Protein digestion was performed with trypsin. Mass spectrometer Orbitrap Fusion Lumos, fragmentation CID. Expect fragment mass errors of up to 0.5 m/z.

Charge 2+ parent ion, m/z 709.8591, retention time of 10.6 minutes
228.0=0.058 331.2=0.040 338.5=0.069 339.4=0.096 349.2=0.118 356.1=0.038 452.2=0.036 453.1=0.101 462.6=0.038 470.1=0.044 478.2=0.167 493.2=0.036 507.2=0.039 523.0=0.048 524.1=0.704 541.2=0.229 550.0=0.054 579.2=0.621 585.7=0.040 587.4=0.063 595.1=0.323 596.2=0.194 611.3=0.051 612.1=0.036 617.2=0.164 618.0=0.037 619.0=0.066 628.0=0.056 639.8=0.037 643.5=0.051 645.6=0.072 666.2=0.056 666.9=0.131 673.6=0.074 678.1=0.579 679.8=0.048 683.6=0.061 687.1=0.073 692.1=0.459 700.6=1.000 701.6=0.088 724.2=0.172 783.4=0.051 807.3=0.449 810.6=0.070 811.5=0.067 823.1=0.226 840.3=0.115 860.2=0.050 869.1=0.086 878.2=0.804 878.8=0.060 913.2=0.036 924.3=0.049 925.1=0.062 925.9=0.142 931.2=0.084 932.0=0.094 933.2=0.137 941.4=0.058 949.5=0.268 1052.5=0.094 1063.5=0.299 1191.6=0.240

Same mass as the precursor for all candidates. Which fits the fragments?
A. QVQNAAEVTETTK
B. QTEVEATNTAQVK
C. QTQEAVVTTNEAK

A, that is, QVQNAAEVTETTK. Matched b and y ions by option: 19 for A, 3 for B and 3 for C.

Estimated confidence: 99%
Fragment ions:
228.0 b2
349.2 y3
356.1 b3
452.2 b4-H2O
453.1 b4-NH3
470.1 b4
478.2 y4
524.1 b5-NH3
541.2 b5
579.2 y5
700.6 p-H2O 2+
724.2 b7-NH3
807.3 y7
840.3 b8
878.2 y8
924.3 b9-NH3
941.4 b9
949.5 y9
1052.5 b10-H2O
1063.5 y10
1191.6 y11